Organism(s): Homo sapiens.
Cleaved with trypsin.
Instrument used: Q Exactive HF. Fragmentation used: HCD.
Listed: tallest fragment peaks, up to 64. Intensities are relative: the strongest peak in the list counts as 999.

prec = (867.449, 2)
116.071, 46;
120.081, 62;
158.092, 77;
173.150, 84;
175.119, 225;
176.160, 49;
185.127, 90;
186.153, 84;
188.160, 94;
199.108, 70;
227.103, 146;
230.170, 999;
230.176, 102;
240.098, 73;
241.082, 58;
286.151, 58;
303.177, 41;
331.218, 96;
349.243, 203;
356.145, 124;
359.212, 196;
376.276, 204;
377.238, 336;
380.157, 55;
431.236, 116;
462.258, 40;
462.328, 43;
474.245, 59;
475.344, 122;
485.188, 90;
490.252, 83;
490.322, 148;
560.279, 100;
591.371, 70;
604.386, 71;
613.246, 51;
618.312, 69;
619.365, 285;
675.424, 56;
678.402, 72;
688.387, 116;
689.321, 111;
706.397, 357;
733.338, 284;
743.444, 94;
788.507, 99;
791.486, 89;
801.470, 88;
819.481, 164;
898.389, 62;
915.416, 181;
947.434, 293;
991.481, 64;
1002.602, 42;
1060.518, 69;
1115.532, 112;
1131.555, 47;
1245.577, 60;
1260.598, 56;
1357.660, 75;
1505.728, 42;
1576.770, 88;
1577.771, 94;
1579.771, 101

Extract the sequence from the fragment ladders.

In neutral form, the 2+ precursor at m/z 867.449 has a mass of 1732.883 Da.

For the y series, read from the C-terminus and start from water plus a proton (19.018):
y1 175.119: +156.101 = R
y2 303.177: +128.058 = Q
y3 431.236: +128.059 = Q
y4 560.279: +129.043 = E
y5 689.321: +129.042 = E
y7 915.416: +226.095 = a gap that fits E + P (order open)
y9 1115.532: +200.116 = a gap that fits L/I + S, or T + V (order open)
y11 1357.660: +242.128 = a gap that fits E + L/I (order open)
From the last y ion to the intact peptide (MH+): 376.23 = F with the terminal +229.16

We read the b series from the N-terminus, starting from a proton (1.007):
b1 377.238: +376.231 = F with the terminal +229.16
b2 490.322: +113.084 = L/I
b3 619.365: +129.043 = E
b4 706.397: +87.032 = S
b5 819.481: +113.084 = L/I

These steps get as far as [TMT6plex]-FLESL[gap 226.095]EEQQR, leaving the gaps open. L is written for L/I.

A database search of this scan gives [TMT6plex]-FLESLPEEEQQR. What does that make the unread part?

PE weighs 226.095, for the gap of 226.095.
The whole peptide comes to 1732.883 Da, against 1732.883 measured.

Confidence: near certain
Fragment assignments: 175.119 is y1 +R | 303.177 is y2 +Q | 431.236 is y3 +Q | 560.279 is y4 +E | 689.321 is y5 +E | 915.416 is y7 +PE | 1115.532 is y9 +SL | 1357.660 is y11 +LE | 377.238 is b1 +[TMT6plex]-F | 490.322 is b2 +L | 619.365 is b3 +E | 706.397 is b4 +S | 819.481 is b5 +L | 158.092 is y1-NH3 | 286.151 is y2-NH3 | 898.389 is y7-NH3 | 688.387 is b4-H2O | 801.470 is b5-H2O | 349.243 is a1 | 462.328 is a2 | 591.371 is a3 | 678.402 is a4 | 791.486 is a5 | 356.145 is internal-PEE | 485.188 is internal-PEEE | 613.246 is internal-PEEEQ | 120.081 is immonium F | 230.170 is tag ion